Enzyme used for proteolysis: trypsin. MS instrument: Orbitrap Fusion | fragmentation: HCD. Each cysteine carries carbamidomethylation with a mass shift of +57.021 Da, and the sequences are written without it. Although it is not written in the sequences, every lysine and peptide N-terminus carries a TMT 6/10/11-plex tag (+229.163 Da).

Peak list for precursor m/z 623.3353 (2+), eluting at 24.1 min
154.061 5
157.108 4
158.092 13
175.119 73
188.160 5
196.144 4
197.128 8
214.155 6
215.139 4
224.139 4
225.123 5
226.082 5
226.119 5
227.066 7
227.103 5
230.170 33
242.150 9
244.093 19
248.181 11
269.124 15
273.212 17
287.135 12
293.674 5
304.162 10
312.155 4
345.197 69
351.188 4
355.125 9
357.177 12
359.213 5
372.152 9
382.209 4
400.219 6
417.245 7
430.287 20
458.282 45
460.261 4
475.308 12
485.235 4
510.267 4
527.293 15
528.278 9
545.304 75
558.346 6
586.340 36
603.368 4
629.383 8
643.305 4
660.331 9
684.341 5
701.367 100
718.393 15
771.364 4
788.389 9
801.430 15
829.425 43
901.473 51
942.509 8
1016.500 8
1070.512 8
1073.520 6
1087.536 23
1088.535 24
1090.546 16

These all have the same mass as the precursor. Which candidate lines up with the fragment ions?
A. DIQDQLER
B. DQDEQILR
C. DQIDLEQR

A, namely DIQDQLER. Matched b and y ion counts: 13 for A, 3 for B and 7 for C.

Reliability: very high
Labelled peaks: b4 at 701.367, y4 at 545.304, y1 at 175.119, b1 at 345.197, y7 at 901.473, b2 at 458.282, b5 at 829.425, b3 at 586.340, cleaved tag at 230.170, a2 at 430.287, int(QD) at 244.093, y4-H2O at 527.293, a5 at 801.430, y1-NH3 at 158.092, int(IQD) at 357.177, y2-NH3 at 287.135, y2 at 304.162, y4-NH3 at 528.278, y6 at 788.389, y5 at 660.331, int(IQ) at 242.150, int(QDQ) at 372.152, b6 at 942.509, y3 at 417.245, a3 at 558.346, y3-NH3 at 400.219, int(IQ-CO) at 214.155, b4-NH3 at 684.341, y6-NH3 at 771.364, y5-NH3 at 643.305, int(IQDQ) at 485.235, y1-H2O at 157.108